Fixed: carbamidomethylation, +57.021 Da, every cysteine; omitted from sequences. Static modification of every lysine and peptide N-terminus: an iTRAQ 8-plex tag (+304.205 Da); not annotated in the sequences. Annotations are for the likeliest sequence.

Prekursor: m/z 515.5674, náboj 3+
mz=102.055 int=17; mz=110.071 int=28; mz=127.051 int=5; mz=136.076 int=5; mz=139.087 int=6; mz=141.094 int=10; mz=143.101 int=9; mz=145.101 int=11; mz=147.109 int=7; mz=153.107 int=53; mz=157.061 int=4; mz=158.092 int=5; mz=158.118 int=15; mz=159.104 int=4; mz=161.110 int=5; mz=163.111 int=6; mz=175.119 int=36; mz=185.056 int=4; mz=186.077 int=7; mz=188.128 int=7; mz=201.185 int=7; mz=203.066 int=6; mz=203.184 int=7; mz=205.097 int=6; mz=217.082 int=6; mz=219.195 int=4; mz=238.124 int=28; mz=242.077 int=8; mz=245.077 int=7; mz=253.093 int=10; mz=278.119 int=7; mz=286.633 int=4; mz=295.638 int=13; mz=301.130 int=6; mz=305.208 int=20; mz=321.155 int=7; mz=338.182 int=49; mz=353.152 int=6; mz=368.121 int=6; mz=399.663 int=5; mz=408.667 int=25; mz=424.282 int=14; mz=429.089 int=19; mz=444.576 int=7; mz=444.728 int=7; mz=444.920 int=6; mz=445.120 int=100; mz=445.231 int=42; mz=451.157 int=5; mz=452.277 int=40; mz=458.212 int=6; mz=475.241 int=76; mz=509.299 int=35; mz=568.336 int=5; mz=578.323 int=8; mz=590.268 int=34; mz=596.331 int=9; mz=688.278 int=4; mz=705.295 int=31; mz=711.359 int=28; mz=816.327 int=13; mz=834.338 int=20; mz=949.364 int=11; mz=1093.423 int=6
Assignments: y1 = 175.119; y2 = 338.182; y3 = 475.241; y3²⁺ = 238.124; y4 = 590.268; y4²⁺ = 295.638; y5 = 705.295; y5²⁺ = 353.152; y6 = 834.338; y7 = 949.364; y9 = 1093.423; b1 = 452.277; b2 = 509.299; b3 = 596.331; b4 = 711.359; y1-NH3 = 158.092; y2-NH3 = 321.155; y3-NH3 = 458.212; y4-H2O²⁺ = 286.633; y6-H2O = 816.327; y6-H2O²⁺ = 408.667; b3-H2O = 578.323; a1 = 424.282; a3 = 568.336; internal-SD-H2O = 185.056; internal-SD = 203.066; internal-DE-CO = 217.082; internal-DE = 245.077; internal-DH = 253.093; internal-HY = 301.130; internal-DDH = 368.121; imm. E = 102.055; imm. H = 110.071; imm. Y = 136.076; whole tag = 305.208
Possible sequences: {"FGSDEDDHYR": "firm, 99%"}
Monoisotopic mass: 1543.6846 Da | Explained intensity: 62% | Bonds covered: 9 of 9 | Observed mass: 1543.680 Da | Order taken from the database: none

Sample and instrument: The sample was sourced from Rattus rattus. Sample conditions: material: INS-1E insulinoma cells; strain: INS-1E. The digest was prepared with trypsin. The spectra come from LTQ Orbitrap Velos, and fragmentation was by HCD.